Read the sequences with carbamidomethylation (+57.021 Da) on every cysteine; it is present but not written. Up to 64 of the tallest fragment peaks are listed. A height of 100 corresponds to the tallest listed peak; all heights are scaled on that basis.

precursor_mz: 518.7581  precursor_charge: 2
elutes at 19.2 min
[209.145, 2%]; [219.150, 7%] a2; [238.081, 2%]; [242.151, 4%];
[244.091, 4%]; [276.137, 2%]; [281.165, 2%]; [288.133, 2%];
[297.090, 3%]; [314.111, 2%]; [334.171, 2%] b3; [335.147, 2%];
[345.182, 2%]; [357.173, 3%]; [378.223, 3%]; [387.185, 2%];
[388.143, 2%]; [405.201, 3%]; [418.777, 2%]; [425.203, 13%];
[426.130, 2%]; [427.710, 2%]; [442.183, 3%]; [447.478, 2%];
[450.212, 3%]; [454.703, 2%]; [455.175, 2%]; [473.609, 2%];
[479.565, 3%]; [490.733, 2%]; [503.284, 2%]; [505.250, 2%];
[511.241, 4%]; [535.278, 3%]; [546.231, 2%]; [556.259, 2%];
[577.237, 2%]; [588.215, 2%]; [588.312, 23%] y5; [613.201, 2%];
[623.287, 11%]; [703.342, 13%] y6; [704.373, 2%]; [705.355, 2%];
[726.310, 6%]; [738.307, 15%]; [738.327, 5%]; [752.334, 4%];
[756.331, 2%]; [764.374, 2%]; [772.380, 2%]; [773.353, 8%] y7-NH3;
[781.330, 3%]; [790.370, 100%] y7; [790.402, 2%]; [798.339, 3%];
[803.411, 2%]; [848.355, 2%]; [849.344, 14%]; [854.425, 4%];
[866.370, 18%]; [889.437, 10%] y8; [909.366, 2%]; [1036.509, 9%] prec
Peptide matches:
1. FVSDANLDR - 99%
Mass error: +3.0 ppm
Cleavages seen: 4 of 8
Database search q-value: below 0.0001
Protein match: tRNA (guanine-N(7)-)-methyltransferase (trmB, Q57AA4)
Measured neutral mass: 1035.502 Da

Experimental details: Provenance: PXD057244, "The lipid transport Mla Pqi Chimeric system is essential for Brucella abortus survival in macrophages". This sample is of Brucella abortus origin. Recorded for this sample: material: cell lysate; extract: Strep-tag affinity pull-down of MpcA (MagStrep XT beads). The peptides come from proteins digested with trypsin. Recorded on timsTOF Pro.